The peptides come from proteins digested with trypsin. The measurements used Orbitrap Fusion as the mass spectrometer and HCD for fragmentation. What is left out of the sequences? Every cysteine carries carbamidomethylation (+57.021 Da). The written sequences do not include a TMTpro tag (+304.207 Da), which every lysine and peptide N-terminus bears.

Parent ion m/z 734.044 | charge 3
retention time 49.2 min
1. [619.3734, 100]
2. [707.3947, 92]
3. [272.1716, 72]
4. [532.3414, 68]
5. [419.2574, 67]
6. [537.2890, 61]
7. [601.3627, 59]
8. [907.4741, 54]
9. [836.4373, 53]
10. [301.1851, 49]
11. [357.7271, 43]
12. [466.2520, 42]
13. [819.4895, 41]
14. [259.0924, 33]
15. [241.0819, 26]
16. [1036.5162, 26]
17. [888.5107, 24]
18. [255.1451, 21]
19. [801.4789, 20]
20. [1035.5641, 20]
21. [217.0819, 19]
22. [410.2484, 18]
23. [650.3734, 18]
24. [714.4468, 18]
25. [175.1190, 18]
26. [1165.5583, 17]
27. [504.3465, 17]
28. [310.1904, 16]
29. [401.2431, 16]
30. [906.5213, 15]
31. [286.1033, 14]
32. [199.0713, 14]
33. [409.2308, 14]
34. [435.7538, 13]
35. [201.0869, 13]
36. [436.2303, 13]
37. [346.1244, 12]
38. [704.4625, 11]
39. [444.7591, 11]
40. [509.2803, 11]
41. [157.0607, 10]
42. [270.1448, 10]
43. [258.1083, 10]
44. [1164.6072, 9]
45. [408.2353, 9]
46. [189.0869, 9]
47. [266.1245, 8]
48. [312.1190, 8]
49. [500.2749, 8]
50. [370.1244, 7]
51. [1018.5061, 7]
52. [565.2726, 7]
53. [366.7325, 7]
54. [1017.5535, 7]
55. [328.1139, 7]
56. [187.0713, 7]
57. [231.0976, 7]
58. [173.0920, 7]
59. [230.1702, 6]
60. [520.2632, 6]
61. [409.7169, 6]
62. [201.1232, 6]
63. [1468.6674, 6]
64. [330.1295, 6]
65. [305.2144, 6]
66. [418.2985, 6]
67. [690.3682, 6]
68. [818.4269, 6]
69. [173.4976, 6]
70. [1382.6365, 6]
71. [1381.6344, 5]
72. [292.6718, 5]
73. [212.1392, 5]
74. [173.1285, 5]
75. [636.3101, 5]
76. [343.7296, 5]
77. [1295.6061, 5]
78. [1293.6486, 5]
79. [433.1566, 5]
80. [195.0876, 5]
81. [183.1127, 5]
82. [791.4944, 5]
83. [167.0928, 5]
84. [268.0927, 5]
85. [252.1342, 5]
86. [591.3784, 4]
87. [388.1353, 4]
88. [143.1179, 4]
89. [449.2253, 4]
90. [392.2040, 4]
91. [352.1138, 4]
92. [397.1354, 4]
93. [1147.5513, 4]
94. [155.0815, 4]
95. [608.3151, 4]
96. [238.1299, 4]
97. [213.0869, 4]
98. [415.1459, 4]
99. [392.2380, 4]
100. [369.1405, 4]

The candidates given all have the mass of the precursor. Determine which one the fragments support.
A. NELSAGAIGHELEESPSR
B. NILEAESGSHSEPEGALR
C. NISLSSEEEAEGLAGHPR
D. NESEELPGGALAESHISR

Option: C; peptide: NISLSSEEEAEGLAGHPR. How many b and y ions does each candidate match? 2 for A, 3 for B, 21 for C and 2 for D.

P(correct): 99%
Fragment annotation: 175.1190: y1, 272.1716: y2, 409.2308: y3, 466.2520: y4, 537.2890: y5, 650.3734: y6, 707.3947: y7, 836.4373: y8, 907.4741: y9, 1036.5162: y10, 1165.5583: y11, 1381.6344: y13, 1468.6674: y14, 419.2574: b1, 532.3414: b2, 619.3734: b3, 819.4895: b5, 906.5213: b6, 1035.5641: b7, 1164.6072: b8, 1293.6486: b9, 255.1451: y2-17, 392.2040: y3-17, 449.2253: y4-17, 520.2632: y5-17, 690.3682: y7-17, 818.4269: y8-18, 409.7169: y8-18^2+, 1018.5061: y10-18, 1147.5513: y11-18, 601.3627: b3-18, 714.4468: b4-18, 801.4789: b5-18, 888.5107: b6-18, 1017.5535: b7-18, 504.3465: a2, 591.3784: a3, 791.4944: a5, 167.0928: int(GH-28), 173.0920: int(EA-28), 173.1285: int(IS-28), 183.1127: int(IS-18), 187.0713: int(EG), 189.0869: int(SE-28), 195.0876: int(GH), 199.0713: int(SE-18), 201.0869: int(EA), 201.1232: int(IS), 217.0819: int(SE), 231.0976: int(EE-28), 241.0819: int(EE-18), 258.1083: int(AEG), 259.0924: int(EE), 266.1245: int(AGH), 312.1190: int(EEA-18), 328.1139: int(SEE-18), 330.1295: int(EEA), 346.1244: int(SEE), 370.1244: int(EEE-18), 388.1353: int(EEE), 433.1566: int(SSEE), 305.2144: whole tag, 1382.6365: y13 isotope